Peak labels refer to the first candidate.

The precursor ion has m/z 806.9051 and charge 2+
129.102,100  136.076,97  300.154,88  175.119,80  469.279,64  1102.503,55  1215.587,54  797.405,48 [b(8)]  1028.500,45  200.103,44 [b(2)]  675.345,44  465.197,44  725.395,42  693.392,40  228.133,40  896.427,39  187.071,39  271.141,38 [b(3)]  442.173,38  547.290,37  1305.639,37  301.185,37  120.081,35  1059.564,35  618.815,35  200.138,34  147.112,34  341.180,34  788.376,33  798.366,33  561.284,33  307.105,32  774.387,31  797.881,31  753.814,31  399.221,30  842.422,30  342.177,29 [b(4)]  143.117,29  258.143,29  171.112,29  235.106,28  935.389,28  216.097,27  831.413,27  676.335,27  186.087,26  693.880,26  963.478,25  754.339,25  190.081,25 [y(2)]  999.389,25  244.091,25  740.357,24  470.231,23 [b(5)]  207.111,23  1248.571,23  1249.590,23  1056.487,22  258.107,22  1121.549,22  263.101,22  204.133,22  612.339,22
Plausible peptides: {"AQAAQAQQQLQSAVGN": "uncertain"}

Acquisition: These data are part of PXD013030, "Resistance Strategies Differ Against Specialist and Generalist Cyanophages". Sample details: organism: Synechococcus; treatment: cyanophage infection. The digesting enzyme was trypsin. Fragmentation was carried out by HCD, with Q Exactive as the instrument.